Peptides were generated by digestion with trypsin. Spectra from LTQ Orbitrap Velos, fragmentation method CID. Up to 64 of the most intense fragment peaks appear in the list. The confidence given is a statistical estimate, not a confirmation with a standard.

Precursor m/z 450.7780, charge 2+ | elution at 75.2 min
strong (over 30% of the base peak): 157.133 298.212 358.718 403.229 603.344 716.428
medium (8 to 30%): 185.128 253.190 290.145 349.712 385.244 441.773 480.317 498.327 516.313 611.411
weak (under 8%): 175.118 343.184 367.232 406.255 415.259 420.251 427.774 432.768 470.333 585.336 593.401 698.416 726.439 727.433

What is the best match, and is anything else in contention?
ALLSLLDR
Conf.: 99%
Other candidates: -

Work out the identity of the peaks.
y1: 175.12
y2: 290.15
y3: 403.23
y4: 516.31
y5: 603.34
y6: 716.43
y6^2+: 358.72
y7^2+: 415.26
b2: 185.13
b3: 298.21
b4: 385.24
b5: 498.33
b6: 611.41
b7: 726.44
y5-H2O: 585.34
y6-H2O: 698.42
y6-H2O^2+: 349.71
y7-H2O^2+: 406.26
b4-H2O: 367.23
b5-H2O: 480.32
b6-H2O: 593.40
a2: 157.13
a5: 470.33
precursor-H2O^2+: 441.77

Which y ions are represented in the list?
y1, y2, y3, y4, y5, y6 and y7.